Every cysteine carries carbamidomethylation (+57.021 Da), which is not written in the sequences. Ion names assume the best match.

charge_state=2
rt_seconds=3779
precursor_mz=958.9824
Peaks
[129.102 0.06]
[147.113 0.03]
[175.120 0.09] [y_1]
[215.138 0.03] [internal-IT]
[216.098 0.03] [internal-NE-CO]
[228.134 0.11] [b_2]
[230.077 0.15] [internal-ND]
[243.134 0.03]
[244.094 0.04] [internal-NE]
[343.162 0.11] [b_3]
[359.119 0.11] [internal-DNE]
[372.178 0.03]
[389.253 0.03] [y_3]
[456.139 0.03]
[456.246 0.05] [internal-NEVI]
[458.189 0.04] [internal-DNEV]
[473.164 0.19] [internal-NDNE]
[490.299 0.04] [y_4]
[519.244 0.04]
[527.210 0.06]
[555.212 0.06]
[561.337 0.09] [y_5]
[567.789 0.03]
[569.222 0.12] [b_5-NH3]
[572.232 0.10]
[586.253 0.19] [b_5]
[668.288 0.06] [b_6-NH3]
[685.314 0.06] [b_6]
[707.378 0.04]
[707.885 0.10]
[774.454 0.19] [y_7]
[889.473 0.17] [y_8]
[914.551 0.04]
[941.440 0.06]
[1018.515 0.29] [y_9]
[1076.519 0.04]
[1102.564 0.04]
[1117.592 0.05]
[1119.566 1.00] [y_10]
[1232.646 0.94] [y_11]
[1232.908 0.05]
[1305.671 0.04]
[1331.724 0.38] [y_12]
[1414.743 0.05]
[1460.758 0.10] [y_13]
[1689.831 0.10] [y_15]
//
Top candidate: INDNEVITEDNVATTLR (confidence 99%)
Modifications: none | Chemical formula: C79H133N23O32 | Mass error: +0.8 ppm | Bond coverage: 13 of 16 | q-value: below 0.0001 | Residues whose order the peaks leave open: I1-N2, N11-V12, T15-L16

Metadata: Organism of origin: Solanum lycopersicum. The protease used was trypsin. The mass spectrometer was Q Exactive.